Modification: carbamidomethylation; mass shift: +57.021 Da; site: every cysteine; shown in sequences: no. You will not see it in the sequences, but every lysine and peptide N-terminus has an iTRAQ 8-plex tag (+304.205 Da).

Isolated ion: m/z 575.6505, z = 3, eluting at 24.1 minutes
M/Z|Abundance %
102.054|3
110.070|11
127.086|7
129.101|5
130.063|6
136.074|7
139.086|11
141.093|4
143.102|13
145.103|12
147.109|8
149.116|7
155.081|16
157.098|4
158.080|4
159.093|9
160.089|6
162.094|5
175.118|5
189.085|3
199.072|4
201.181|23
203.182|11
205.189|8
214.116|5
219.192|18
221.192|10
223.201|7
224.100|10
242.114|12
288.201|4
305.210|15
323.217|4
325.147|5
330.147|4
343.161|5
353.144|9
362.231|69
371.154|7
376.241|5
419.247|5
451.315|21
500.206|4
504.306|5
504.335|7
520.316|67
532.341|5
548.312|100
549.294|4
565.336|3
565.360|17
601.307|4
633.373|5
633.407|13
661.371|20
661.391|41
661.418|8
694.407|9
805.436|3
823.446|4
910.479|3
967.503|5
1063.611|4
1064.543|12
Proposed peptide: GWIPGSEENK (prob. 0.99)
PTMs: only the fixed ones | Monoisotopic mass: 1723.9355 Da | Precursor mass error: -3.4 ppm | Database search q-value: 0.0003 | Protein match: C2 domain-containing protein (MYOF, A0ABI7XJ63) | Location: 1838-1847 | Species: Felis catus | Precursor neutral mass: 1723.930 Da | Order not fixed by the main ion series: none
Interpreted peaks: {"y1": 451.315, "y2": 565.360, "y3": 694.407, "y4": 823.446, "y5": 910.479, "y6": 967.503, "y7": 1064.543, "b1": 362.231, "b2": 548.312, "b3": 661.391, "y4-H2O": 805.436, "a2": 520.316, "a3": 633.407, "int. PG-CO": 127.086, "int. PG": 155.081, "int. PGS": 242.114, "int. PGSE": 371.154, "immonium E": 102.054, "immonium W": 159.093, "cleaved tag": 305.210}

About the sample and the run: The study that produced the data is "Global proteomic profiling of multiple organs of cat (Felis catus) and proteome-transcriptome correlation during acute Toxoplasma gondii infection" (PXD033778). Derived from Felis catus. Conditions of this sample: time: 7 days post-infection. Protease for the digest: trypsin. Source instrument: TripleTOF 5600.